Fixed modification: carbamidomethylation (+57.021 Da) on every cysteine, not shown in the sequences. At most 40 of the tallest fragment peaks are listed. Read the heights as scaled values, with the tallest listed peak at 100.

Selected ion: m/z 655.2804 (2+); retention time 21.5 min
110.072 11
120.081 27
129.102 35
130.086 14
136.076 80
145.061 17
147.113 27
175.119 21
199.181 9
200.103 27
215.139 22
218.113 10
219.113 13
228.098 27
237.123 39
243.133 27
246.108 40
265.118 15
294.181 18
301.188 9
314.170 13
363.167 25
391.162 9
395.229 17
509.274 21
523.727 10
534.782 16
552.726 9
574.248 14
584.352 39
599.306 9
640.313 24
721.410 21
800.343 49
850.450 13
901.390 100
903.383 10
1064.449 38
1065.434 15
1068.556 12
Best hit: SGTYTCMNTFK [0.99]
Modified residues: only the fixed ones
Elemental formula: C55H84N14O19S2
Monoisotopic mass: 1308.5479 Da
Protein match: Short-chain dehydrogenase/reductase 3 (DHRS3, O75911)
Location: 289-299
Organism: Homo sapiens
Neutral mass: 1308.546 Da
Residues the ladder does not order: S1-G2
Assignments:
  120.081 imm. F
  129.102 y1-H2O
  130.086 y1-NH3
  136.076 imm. Y
  145.061 b2
  147.113 y1
  218.113 a3
  228.098 b3-H2O
  237.123 int(TY-CO)
  246.108 b3
  265.118 int(TY)
  294.181 y2
  363.167 int(NTF)
  391.162 b4-H2O
  395.229 y3
  509.274 y4
  523.727 y8-H2O(2+)
  574.248 y9-H2O(2+)
  640.313 y5
  800.343 y6
  901.390 y7
  1064.449 y8
Another precursor seems to contribute: LEAFEHPNVVR (2+), giving y1 175.119, b2 243.133, b3 314.170, y5 584.352, y6 721.410, y7 850.450, y9 1068.556

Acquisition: Sample origin: Homo sapiens. Recorded for this sample: run type: fraction series; strain: Hep3B; material: cells; health: hepatocellular carcinoma; method: Q Exactive, data-dependent LC-MS/MS; fraction: fraction 2. Spectra were acquired by HCD fragmentation.